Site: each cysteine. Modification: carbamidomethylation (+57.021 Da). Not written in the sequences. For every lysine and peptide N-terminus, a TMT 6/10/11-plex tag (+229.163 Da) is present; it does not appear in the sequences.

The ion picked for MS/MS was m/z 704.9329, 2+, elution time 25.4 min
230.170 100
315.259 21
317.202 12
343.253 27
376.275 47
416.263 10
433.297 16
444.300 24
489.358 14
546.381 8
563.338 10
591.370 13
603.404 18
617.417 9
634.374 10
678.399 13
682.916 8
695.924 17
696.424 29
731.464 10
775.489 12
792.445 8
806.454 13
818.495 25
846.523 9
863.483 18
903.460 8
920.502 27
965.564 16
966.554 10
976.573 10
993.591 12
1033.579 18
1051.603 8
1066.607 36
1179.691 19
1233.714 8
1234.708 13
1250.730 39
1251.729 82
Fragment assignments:
mz,ion
376.28,y1
433.30,y2
546.38,y3
617.42,y4
775.49,y6
846.52,y7
993.59,y8
317.20,b1
563.34,b3
634.37,b4
792.45,b6
863.48,b7
976.57,b8
1033.58,b9
695.92,parent-18(2+)
696.42,parent-17(2+)
230.17,whole tag
Ranking:
1. SVFASAAIGK: low
2. SVFASAALGK: low
The I/L forms fit the peaks equally well.
Measured neutral mass: 1407.851 Da

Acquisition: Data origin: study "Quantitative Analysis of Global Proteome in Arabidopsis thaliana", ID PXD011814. Taxonomy: Arabidopsis thaliana. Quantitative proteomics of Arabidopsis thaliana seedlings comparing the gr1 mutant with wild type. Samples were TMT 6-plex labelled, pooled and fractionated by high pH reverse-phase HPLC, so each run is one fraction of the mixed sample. The enzyme used for digestion was trypsin. Instrument used: Q Exactive. Fragmentation used: HCD.